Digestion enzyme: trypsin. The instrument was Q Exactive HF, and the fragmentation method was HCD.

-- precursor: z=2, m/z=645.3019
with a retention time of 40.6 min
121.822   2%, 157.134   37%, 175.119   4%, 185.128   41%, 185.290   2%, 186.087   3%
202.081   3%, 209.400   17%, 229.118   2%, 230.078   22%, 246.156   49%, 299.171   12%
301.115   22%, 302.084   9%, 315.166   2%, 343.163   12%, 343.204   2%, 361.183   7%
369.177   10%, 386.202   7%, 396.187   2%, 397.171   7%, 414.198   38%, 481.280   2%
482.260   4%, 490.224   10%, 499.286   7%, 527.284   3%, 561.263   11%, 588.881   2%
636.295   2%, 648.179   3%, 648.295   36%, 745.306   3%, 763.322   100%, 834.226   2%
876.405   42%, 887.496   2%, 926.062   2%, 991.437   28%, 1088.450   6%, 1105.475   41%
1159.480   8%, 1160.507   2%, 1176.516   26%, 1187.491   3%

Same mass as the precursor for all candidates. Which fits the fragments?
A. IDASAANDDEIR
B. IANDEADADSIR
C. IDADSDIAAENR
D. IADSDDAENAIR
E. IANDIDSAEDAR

Option E: IANDIDSAEDAR. A count of matched b and y ions gives 3 for A, 8 for B, 3 for C, 4 for D and 15 for E.

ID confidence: 99%
Annotation: [(175.119, "y1"), (246.156, "y2"), (361.183, "y3"), (490.224, "y4"), (561.263, "y5"), (648.295, "y6"), (763.322, "y7"), (876.405, "y8"), (991.437, "y9"), (1105.475, "y10"), (1176.516, "y11"), (185.128, "b2"), (299.171, "b3"), (414.198, "b4"), (527.284, "b5"), (745.306, "y7-H2O"), (1088.450, "y10-NH3"), (1159.480, "y11-NH3"), (396.187, "b4-H2O"), (397.171, "b4-NH3"), (157.134, "a2"), (386.202, "a4"), (499.286, "a5"), (636.295, "parent-H2O(2+)"), (186.087, "internal AN"), (202.081, "internal ND-CO"), (229.118, "internal DI"), (230.078, "internal ND"), (301.115, "internal AND"), (343.163, "internal NDI")]